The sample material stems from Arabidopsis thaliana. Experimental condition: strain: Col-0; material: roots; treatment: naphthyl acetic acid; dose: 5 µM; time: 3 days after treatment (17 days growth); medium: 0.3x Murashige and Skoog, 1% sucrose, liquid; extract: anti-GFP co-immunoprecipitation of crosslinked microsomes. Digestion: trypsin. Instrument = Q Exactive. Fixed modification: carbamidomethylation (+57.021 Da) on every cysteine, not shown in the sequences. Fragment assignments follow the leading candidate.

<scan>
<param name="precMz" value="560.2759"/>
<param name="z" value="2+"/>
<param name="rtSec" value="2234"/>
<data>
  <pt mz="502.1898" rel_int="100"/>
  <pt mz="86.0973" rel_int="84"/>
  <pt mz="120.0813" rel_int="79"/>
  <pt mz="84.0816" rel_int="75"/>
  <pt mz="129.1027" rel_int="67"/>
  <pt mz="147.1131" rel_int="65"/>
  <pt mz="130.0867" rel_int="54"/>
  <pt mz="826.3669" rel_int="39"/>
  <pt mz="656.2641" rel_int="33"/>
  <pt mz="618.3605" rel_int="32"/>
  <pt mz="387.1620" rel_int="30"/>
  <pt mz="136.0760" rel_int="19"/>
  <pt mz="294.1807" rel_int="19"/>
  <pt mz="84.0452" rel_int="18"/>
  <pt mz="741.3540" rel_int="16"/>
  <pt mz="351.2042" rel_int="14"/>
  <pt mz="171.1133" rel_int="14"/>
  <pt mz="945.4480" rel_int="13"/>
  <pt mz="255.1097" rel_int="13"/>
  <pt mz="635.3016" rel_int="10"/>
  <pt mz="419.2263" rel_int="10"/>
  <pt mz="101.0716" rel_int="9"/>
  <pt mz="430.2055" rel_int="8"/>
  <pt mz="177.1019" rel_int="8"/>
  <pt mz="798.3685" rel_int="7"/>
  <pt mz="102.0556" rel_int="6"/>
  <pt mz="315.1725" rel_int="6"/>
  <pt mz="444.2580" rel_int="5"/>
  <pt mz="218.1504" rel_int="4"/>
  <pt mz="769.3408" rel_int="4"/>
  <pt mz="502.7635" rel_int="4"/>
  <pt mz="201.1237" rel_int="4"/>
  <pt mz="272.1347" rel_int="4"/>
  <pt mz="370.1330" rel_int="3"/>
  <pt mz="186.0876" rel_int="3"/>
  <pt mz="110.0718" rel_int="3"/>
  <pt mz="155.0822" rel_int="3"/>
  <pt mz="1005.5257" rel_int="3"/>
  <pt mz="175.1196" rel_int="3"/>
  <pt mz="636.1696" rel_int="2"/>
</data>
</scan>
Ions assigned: 147.1131: y1 | 294.1807: y2 | 351.2042: y3 | 618.3605: y6 | 502.7635: y9^2 | 272.1347: b2 | 387.1620: b3 | 502.1898: b4 | 656.2641: b6 | 769.3408: b7 | 826.3669: b8 | 129.1027: y1-H2O | 130.0867: y1-NH3 | 255.1097: b2-NH3 | 370.1330: b3-NH3 | 741.3540: a7 | 798.3685: a8 | 155.0822: PG internal | 171.1133: GL internal | 84.0816: Imm-K-NH3 | 86.0973: Imm-L/I | 120.0813: Imm-F
Best hit: DRDDPGLGFK 99%
Elemental formula: C48H74N14O17
Share of listed intensity explained: 85%
Observed mass: 1118.537 Da